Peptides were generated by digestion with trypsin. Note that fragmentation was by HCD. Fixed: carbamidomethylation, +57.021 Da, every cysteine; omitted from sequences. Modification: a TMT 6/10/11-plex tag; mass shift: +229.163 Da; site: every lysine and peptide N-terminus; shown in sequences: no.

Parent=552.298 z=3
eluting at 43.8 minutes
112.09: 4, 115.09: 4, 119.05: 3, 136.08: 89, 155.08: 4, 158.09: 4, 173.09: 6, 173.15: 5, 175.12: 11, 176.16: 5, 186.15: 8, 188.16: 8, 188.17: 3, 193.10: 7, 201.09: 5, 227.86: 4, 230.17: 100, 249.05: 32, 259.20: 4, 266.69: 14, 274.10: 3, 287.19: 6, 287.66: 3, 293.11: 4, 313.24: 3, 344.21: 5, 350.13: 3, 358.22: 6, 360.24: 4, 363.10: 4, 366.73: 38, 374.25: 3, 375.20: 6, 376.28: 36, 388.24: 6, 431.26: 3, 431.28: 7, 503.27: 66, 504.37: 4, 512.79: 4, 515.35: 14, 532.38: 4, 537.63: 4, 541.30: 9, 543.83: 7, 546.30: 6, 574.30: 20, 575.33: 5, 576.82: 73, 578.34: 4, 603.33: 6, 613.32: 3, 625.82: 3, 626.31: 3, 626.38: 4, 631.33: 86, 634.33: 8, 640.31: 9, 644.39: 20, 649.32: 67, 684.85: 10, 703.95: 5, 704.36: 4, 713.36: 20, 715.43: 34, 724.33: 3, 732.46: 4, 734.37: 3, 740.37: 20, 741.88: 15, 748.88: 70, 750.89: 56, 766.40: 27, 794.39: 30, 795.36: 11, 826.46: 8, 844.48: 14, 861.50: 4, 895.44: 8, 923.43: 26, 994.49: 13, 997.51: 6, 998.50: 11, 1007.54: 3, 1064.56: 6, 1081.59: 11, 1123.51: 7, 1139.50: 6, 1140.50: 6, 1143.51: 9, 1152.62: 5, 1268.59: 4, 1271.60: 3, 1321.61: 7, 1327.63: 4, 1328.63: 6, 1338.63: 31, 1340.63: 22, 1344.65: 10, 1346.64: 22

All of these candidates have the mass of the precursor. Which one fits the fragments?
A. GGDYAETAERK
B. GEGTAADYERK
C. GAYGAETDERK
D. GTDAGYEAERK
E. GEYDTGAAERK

Answer: D

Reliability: very strong
Ion assignments: {"intact tag": 230.17, "immonium Y": 136.08, "b5+": 631.33, "y8++": 576.82, "b3+": 503.27, "y4++": 366.73, "y1+": 376.28, "y4-NH3+": 715.43, "b6+": 794.39, "a6+": 766.40, "b7+": 923.43, "y3-NH3+": 644.39, "b4+": 574.30, "y2++": 266.69, "y2-NH3+": 515.35, "y5-NH3+": 844.48, "y7+": 1081.59, "y10++": 684.85, "y7++": 541.30, "b10++": 640.31, "a7+": 895.44, "y9++": 634.33, "b9+": 1123.51, "y7-NH3+": 1064.56, "int. EA-CO": 173.09, "precursor-H2O+++": 546.30, "b1+": 287.19, "b2+": 388.24, "a5+": 603.33, "y4-NH3++": 358.22, "y8+": 1152.62, "int. EA": 201.09, "int. YE": 293.11, "y4+": 732.46, "a1+": 259.20, "immonium R-NH3": 112.09, "y2+": 532.38, "y5+": 861.50, "y6++": 512.79, "a2+": 360.24, "y9-NH3++ iso1": 626.31, "int. GYE": 350.13, "y5++": 431.26, "b5-H2O+": 613.32, "y9-NH3++": 625.82, "y6-NH3+": 1007.54}